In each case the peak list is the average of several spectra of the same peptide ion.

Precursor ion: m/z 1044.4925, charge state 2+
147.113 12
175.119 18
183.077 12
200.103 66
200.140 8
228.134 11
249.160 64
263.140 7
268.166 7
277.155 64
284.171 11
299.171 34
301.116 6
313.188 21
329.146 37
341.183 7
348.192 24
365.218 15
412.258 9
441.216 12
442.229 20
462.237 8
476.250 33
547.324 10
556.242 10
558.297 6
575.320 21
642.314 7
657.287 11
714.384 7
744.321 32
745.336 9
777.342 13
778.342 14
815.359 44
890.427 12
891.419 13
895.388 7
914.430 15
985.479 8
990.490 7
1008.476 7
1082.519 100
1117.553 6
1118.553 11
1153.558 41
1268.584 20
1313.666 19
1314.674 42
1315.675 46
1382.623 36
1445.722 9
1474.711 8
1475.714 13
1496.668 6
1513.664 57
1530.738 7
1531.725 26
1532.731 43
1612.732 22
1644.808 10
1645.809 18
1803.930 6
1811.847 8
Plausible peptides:
  YIAQVMNDAPAVASTDYMK (prob. 0.99)
Molecular formula: C91H142N22O30S2
Intensity explained: 65%
Protein: Pyruvate dehydrogenase E1 component (aceE, P0AFG8)
Residues: 788-806
Protein's organism: Escherichia coli
Annotation: y1 147.113 | int. AQ 200.103 | int. QV-CO 200.140 | int. QV 228.134 | a2 249.160 | int. PAV 268.166 | b2 277.155 | int. AQV 299.171 | int. NDA 301.116 | int. IAQ 313.188 | b3 348.192 | int. IAQV 412.258 | y3 441.216 | b4 476.250 | a5 547.324 | y4 556.242 | b5-NH3 558.297 | b5 575.320 | y5 657.287 | y6 744.321 | y6+i 745.336 | y7 815.359 | y8 914.430 | y10 1082.519 | y11 1153.558 | y12 1268.584 | y13 1382.623 | y14 1513.664 | b15 1532.731 | y15 1612.732 | y17 1811.847

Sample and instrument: The biological material was derived from Escherichia coli. The fragmentation method was HCD.